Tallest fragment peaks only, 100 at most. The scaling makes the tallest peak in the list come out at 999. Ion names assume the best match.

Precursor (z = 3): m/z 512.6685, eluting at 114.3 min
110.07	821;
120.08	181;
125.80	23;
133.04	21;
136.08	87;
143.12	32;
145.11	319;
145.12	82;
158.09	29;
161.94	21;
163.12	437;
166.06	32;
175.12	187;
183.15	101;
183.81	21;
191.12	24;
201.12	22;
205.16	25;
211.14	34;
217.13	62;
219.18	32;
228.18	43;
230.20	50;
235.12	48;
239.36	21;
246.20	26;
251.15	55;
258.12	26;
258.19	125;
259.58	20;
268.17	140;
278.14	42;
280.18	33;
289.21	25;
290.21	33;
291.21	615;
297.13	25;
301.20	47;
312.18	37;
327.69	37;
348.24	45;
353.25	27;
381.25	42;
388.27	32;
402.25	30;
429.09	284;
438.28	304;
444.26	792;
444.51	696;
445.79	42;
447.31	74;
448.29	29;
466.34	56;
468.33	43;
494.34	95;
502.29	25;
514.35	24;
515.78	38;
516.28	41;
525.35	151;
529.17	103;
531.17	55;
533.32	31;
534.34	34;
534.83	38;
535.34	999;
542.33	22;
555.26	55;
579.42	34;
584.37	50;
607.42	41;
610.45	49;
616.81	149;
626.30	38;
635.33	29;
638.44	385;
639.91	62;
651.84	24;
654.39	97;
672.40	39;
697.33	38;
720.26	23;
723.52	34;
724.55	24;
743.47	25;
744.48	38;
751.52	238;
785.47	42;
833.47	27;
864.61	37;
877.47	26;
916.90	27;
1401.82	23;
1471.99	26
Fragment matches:
  291.21 y1 +K(+144.10)
  438.28 y2 +F
  535.34 y3 +P
  268.17 y3^2+
  672.40 y4 +H
  534.83 y8^2+
  639.91 y10^2+ +PL
  258.19 b1 +(+144.10)-L
  468.33 b3 +PL
  525.35 b4 +G
  638.44 b5 +L
  751.52 b6 +L
  864.61 b7 +L
  654.39 y4-18
  230.20 a1
  610.45 a5
  723.52 a6
  183.15 internal PL-28
  211.14 internal PL
  235.12 internal HP
  251.15 internal LH
  381.25 internal PLGL
  494.34 internal PLGLL
  607.42 internal PLGLLL
  110.07 imm(H)
  120.08 imm(F)
  145.11 tag ion
Putative IDs:
- (+144.10)-LPLGLLLHPFK(+144.10) (confidence 0.99)
Modifications: an iTRAQ 4-plex tag on the N-terminus and an iTRAQ 4-plex tag on K11 | Calculated mass: 1534.9843 Da | Backbone bonds with an ion: 9 of 10 | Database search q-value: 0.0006 | Source protein: Protein transport protein Sec24A (SEC24A, O95486) | Protein positions: 405-415 | Protein's organism: Homo sapiens | Order taken from the database: P2-L3

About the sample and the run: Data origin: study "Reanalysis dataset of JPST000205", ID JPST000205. The sample was sourced from Homo sapiens. The proteins were cleaved with trypsin. The measurements were made on LTQ Orbitrap Velos.